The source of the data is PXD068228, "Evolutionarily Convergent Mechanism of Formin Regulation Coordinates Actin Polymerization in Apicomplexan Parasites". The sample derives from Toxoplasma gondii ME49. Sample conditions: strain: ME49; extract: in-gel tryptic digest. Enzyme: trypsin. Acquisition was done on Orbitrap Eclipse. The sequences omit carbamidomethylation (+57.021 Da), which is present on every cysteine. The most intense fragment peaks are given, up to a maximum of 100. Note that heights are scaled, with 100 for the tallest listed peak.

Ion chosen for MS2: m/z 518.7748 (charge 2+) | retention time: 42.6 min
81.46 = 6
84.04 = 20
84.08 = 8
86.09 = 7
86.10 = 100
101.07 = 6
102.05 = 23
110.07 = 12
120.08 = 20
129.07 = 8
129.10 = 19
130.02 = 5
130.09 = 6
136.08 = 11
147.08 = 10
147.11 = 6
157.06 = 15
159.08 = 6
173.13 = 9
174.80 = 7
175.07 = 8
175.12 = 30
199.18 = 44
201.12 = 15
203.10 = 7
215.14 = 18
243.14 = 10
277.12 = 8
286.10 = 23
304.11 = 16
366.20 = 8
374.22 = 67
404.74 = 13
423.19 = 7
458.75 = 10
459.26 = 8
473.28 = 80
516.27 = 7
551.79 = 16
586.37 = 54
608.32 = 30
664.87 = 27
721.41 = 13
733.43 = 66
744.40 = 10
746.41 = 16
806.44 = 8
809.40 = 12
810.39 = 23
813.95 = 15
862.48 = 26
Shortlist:
1) SSEFLVGAAR, probability 0.99
PTMs: none
Calculated monoisotopic mass: 1035.5349 Da
Mass error: +0.1 ppm
Explained intensity: 58%
Bonds covered: 6 of 9
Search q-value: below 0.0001
Source protein: Tyrosine specific protein phosphatases domain-containing protein (TGME49_221230, S8FDZ3)
Location: 449-458
Organism: Toxoplasma gondii
Measured neutral mass: 1035.535 Da
Annotated peaks: 175.12: y1 +R; 374.22: y4 +GAA; 473.28: y5 +V; 586.37: y6 +L; 733.43: y7 +F; 862.48: y8 +E; 175.07: b2 +SS; 304.11: b3 +E; 157.06: b2-H2O; 286.10: b3-H2O; 147.08: a2; 101.07: int(GA-CO); 129.07: int(GA); 277.12: int(EF); 84.04: immonium E-H2O; 86.10: immonium L/I; 102.05: immonium E; 120.08: immonium F